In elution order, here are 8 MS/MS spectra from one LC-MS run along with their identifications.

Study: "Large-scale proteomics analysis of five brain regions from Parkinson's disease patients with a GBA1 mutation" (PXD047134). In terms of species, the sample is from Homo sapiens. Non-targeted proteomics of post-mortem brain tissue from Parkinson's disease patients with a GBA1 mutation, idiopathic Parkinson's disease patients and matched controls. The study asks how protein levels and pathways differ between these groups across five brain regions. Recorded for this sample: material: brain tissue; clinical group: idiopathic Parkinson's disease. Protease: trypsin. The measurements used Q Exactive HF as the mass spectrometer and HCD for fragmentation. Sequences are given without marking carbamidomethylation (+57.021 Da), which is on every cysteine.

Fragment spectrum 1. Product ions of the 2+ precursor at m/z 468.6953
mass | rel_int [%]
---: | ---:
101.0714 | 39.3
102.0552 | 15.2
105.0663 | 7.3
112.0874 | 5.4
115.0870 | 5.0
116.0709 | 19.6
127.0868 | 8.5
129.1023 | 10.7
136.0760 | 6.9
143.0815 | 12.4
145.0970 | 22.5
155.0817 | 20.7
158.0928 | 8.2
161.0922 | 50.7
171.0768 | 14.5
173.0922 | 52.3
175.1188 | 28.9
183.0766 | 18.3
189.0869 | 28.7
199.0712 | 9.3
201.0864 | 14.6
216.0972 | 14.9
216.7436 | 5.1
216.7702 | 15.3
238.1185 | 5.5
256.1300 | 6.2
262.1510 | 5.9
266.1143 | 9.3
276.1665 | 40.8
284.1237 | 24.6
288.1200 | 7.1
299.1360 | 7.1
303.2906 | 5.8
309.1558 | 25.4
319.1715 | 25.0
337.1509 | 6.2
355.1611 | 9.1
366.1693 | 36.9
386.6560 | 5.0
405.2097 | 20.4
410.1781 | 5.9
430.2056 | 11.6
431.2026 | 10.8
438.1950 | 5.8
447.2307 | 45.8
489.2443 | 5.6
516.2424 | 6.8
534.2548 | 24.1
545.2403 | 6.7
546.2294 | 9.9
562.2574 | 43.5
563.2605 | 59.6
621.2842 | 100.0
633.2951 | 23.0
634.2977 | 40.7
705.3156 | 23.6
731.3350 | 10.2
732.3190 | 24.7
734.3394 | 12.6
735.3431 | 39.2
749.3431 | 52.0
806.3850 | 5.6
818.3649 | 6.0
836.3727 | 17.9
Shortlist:
  ACSEQEGR, 0.90
Fragment matches:
| m/z | ion |
|---|---|
| 101.0714 | imm(Q) |
| 175.1188 | y1 |
| 705.3156 | y6 |
| 102.0552 | imm(E) |
| 158.0928 | y1-NH3 |
| 489.2443 | y4 |
| 112.0874 | imm(R-NH3) |
Probably co-isolated: TSQSEETR (2+, m/z 469.21): b2 189.0869, y2 276.1665, y3 405.2097, y4 534.2548, y5 621.2842, y6 749.3431, y7 836.3727

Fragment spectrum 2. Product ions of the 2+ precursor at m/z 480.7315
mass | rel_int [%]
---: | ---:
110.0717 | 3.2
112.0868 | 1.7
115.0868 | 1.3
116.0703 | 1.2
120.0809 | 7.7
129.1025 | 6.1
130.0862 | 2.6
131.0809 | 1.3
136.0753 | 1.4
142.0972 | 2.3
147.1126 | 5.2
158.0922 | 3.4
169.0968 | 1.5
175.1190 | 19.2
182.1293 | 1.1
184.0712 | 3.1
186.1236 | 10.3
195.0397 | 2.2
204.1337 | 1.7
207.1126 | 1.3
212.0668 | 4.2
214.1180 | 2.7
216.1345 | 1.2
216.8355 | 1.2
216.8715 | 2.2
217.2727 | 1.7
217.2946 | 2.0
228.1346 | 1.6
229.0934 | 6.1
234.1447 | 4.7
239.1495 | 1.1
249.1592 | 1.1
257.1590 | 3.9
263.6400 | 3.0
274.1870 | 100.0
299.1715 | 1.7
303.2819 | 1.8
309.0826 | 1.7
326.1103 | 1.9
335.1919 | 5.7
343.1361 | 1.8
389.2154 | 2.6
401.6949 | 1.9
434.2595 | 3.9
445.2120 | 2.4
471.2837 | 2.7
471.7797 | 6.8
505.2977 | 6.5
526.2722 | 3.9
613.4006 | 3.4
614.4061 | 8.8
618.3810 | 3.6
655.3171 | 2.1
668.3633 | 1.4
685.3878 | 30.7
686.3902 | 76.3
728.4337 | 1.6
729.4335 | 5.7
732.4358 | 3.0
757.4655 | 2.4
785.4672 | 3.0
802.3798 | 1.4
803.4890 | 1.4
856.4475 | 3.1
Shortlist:
  ASFEHVDR, 0.85
  something unlisted, 0.15
Fragment matches:
| m/z | ion |
|---|---|
| 175.1190 | y1 |
| 120.0809 | imm(F) |
| 526.2722 | y4 |
| 158.0922 | y1-NH3 |
| 110.0717 | imm(H) |
| 263.6400 | y4²⁺ |
| 389.2154 | y3 |
| 445.2120 | y7²⁺ |
| 655.3171 | y5 |
| 401.6949 | y6²⁺ |
| 112.0868 | imm(R-NH3) |
| 802.3798 | y6 |
| 131.0809 | a2 |
Probably co-isolated: NNNLAVTSK (2+, m/z 480.76): y1 147.1126, b2 229.0934, y2 234.1447, y3 335.1919, b3 343.1361, y4 434.2595, y5 505.2977, y6 618.3810

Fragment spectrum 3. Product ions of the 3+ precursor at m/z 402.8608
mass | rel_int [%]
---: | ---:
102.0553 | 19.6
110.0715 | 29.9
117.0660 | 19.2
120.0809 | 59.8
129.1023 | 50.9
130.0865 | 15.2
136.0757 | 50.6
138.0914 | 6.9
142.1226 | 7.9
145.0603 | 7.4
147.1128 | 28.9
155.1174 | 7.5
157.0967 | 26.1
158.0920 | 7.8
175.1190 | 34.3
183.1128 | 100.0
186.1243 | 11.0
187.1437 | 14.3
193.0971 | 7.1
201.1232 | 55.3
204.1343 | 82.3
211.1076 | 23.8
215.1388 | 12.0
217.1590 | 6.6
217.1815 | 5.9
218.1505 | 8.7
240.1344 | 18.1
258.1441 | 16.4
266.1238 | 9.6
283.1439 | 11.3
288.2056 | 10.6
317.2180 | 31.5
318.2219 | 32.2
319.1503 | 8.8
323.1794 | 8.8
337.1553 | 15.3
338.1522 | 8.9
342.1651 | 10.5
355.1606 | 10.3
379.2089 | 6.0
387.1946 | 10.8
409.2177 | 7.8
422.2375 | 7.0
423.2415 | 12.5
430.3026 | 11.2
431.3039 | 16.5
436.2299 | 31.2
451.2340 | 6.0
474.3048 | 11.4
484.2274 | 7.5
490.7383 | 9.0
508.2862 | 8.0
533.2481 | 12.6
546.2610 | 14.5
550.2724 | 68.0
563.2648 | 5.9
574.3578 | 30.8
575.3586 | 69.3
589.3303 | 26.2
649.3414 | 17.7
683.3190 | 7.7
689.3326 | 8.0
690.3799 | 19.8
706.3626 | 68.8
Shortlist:
  NNMTTHVSFR, 0.90
Fragment matches:
| m/z | ion |
|---|---|
| 120.0809 | imm(F) |
| 175.1190 | y1 |
| 110.0715 | imm(H) |
| 323.1794 | y5²⁺ |
| 508.2862 | y4 |
| 409.2177 | y3 |
| 158.0920 | y1-NH3 |
Probably co-isolated: VGVNGFGR (2+, m/z 403.22): b2 157.0967, y3 379.2089, y4 436.2299, y5 550.2724, y6 649.3414, y7 706.3626

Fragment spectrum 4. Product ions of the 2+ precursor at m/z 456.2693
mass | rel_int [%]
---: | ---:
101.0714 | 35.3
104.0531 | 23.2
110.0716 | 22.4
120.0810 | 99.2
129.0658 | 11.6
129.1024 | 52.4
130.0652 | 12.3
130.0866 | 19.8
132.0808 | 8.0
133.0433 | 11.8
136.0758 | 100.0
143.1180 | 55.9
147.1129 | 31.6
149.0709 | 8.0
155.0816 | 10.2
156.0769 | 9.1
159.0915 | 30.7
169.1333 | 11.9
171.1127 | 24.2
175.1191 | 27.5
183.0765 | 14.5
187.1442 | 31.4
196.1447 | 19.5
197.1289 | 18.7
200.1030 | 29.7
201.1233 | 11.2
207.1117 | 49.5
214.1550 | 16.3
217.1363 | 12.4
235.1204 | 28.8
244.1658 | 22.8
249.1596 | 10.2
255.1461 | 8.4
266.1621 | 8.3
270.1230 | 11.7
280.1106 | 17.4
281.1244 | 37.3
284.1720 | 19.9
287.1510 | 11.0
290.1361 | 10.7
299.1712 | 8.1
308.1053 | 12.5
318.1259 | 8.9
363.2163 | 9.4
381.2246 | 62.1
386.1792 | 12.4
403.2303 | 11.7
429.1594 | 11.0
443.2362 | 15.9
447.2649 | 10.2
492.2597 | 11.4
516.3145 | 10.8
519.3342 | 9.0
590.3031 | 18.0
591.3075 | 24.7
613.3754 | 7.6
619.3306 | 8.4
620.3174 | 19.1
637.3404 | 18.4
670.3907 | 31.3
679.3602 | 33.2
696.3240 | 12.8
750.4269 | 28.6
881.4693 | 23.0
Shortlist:
  QIGPLIDR, 0.90
Fragment matches:
| m/z | ion |
|---|---|
| 101.0714 | a1 |
| 670.3907 | y6 |
| 175.1191 | y1 |
| 214.1550 | a2 |
| 403.2303 | y3 |
| 516.3145 | y4 |
| 447.2649 | parent-H2O²⁺ |
| 299.1712 | b3 |
Probably co-isolated: VAQWMIQQPHK (3+, m/z 455.91): y1 147.1129, b2 171.1127, y2 284.1720, y3 381.2246, y5 637.3404, y6 750.4269, y7 881.4693

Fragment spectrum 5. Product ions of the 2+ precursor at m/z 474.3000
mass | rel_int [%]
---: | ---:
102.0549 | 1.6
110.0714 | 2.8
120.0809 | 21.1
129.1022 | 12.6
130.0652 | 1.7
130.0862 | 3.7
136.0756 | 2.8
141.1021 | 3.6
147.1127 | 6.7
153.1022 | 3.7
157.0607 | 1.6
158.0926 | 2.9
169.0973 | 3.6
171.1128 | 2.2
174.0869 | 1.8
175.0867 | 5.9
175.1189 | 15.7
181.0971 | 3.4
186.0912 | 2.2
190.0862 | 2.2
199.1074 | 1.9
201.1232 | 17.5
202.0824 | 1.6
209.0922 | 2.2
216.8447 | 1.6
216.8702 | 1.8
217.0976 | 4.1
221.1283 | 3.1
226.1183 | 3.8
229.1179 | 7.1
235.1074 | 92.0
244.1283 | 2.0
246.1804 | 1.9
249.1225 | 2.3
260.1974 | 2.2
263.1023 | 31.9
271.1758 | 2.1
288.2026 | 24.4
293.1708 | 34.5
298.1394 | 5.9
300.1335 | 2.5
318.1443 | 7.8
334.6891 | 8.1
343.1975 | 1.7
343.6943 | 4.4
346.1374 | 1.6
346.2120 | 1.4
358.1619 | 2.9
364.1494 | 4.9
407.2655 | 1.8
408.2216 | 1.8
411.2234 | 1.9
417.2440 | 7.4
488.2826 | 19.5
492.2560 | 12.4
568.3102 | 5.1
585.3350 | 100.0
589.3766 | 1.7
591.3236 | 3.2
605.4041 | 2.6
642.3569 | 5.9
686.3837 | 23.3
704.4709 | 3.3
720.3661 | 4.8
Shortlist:
  DKVVVFLK, 0.90
Fragment matches:
| m/z | ion |
|---|---|
| 120.0809 | imm(F) |
| 129.1022 | y1-H2O |
| 147.1127 | y1 |
| 226.1183 | b2-H2O |
| 130.0862 | y1-NH3 |
| 704.4709 | y6 |
| 605.4041 | y5 |
| 260.1974 | y2 |
| 244.1283 | b2 |
| 407.2655 | y3 |
| 343.1975 | b3 |
Probably co-isolated: DFTPAELR (2+, m/z 474.74): y1 175.1189, b2 263.1023, y2 288.2026, b3 364.1494, y3 417.2440, y4 488.2826, y5 585.3350, y6 686.3837

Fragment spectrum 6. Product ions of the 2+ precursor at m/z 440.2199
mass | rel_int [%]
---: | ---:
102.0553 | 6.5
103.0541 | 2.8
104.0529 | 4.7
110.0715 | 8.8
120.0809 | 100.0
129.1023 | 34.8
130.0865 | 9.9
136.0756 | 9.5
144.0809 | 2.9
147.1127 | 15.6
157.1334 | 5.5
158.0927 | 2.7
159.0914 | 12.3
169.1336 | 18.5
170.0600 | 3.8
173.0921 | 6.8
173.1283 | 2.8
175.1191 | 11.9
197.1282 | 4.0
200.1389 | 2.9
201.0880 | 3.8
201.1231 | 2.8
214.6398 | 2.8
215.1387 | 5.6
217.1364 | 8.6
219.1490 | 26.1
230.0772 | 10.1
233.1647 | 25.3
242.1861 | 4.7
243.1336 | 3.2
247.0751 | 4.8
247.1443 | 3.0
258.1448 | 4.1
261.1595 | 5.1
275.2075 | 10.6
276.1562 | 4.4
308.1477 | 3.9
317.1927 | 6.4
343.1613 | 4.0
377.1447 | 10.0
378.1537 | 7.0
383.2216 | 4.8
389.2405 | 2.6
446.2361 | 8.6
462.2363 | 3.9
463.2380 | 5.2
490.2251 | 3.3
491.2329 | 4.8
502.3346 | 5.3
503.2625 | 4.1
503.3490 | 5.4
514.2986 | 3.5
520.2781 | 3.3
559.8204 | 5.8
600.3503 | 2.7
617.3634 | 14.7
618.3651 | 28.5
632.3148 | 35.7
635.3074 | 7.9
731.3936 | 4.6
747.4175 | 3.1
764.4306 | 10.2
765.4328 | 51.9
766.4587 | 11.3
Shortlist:
  LMDMLEK, 0.90
Fragment matches:
| m/z | ion |
|---|---|
| 129.1023 | y1-H2O |
| 147.1127 | y1 |
| 130.0865 | y1-NH3 |
| 217.1364 | a2 |
| 635.3074 | y5 |
| 102.0553 | imm(E) |
| 104.0529 | imm(M) |
| 276.1562 | y2 |
| 258.1448 | y2-H2O |
| 520.2781 | y4 |
| 389.2405 | y3 |

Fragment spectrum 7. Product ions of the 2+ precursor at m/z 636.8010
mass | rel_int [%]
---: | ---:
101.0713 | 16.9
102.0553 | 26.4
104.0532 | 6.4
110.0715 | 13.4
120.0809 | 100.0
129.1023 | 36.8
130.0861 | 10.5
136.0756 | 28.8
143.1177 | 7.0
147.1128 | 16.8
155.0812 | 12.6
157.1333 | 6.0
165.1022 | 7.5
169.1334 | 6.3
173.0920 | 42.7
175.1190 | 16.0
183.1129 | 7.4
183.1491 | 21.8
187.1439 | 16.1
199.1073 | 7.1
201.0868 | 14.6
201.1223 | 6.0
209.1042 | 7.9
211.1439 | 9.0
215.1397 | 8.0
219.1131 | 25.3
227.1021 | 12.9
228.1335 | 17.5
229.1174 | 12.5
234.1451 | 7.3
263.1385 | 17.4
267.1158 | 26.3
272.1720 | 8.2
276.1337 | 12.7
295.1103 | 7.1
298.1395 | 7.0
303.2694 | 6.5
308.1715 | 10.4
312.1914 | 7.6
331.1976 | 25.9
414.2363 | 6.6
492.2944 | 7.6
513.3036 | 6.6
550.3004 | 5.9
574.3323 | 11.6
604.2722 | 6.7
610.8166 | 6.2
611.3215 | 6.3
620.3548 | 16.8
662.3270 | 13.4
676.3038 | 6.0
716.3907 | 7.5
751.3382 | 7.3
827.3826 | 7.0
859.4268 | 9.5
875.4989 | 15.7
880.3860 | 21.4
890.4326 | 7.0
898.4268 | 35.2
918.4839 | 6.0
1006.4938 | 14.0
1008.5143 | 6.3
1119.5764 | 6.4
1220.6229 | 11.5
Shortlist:
  KQTDMFEFQV, 0.90
Fragment matches:
| m/z | ion |
|---|---|
| 120.0809 | imm(F) |
| 102.0553 | imm(E) |
| 880.3860 | b7 |
| 228.1335 | y2-H2O |
| 101.0713 | imm(Q) |
| 229.1174 | y2-NH3 |
| 751.3382 | b6 |
| 604.2722 | b5 |
| 104.0532 | imm(M) |
Probably co-isolated: AHVLAQPEAISTIAQSLR (3+, m/z 635.69): y1 175.1190, b2 209.1042, b3 308.1715, b5 492.2944, y5 574.3323, b6 620.3548, y8 875.4989

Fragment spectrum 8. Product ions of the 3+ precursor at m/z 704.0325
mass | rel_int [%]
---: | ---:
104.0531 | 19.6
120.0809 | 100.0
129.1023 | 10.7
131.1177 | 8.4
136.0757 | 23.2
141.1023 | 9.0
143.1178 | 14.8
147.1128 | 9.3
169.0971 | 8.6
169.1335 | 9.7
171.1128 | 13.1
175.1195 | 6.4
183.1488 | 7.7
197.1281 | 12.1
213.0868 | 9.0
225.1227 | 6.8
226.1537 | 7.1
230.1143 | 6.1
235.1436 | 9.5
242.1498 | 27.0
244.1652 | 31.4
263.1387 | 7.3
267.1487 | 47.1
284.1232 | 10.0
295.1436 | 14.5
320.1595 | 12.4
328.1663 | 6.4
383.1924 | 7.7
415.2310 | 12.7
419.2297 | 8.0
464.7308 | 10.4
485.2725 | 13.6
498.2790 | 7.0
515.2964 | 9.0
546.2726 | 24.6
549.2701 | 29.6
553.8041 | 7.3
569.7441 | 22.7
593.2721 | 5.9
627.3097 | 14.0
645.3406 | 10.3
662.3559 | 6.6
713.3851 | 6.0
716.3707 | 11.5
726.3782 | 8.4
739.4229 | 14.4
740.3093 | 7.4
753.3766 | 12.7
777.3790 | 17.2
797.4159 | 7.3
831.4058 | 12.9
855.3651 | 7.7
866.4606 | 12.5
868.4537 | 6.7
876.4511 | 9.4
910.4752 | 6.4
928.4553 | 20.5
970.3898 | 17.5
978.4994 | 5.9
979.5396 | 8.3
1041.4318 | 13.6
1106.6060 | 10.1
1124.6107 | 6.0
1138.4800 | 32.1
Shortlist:
  GVYVLPIGDADAAAAVTTSYR, 0.90
Fragment matches:
| m/z | ion |
|---|---|
| 136.0757 | imm(Y) |
| 627.3097 | y5 |
| 320.1595 | b3 |
| 129.1023 | a2 |
| 726.3782 | y6 |
| 419.2297 | b4 |
| 797.4159 | y7 |
| 868.4537 | y8 |
| 175.1195 | y1 |
Probably co-isolated: LQMPVLGMTPADDFCQGTK (3+, m/z 703.67): y1 147.1128, b2 242.1498, y5 593.2721, b7 739.4229, y7 855.3651, y8 970.3898, y9 1041.4318, y10 1138.4800